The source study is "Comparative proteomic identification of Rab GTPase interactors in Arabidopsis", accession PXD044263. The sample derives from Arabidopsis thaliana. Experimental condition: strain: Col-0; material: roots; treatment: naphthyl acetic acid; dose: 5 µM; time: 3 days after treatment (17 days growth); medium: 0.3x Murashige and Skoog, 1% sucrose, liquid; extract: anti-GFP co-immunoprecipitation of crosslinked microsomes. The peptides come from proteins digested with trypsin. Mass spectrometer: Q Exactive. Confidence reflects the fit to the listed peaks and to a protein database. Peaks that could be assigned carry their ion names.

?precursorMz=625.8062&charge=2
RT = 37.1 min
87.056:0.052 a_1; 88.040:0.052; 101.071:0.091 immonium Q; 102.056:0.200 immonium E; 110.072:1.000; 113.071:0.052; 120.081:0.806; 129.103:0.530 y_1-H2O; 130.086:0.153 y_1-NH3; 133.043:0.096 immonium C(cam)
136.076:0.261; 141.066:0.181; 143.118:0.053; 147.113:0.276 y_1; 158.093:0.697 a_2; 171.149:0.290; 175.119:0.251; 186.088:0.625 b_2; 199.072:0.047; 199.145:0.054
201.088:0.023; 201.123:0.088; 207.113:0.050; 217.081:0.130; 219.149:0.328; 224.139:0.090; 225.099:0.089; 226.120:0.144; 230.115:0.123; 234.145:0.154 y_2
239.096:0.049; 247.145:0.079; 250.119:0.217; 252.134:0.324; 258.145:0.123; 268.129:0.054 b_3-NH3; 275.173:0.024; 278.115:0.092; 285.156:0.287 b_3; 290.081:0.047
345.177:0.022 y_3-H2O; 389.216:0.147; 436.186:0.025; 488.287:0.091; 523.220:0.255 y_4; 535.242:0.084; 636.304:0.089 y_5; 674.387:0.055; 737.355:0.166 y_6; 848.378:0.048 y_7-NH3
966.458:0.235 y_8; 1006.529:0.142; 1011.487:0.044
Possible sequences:
  NAVTQTLC(cam)ESK (0.99)
Precursor mass error: +0.5 ppm; Share of listed intensity explained: 42%; Bonds covered: 7 of 10; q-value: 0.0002; Measured neutral mass: 1249.598 Da; Residues whose order the peaks leave open: N1-A2, T4-Q5, C8-E9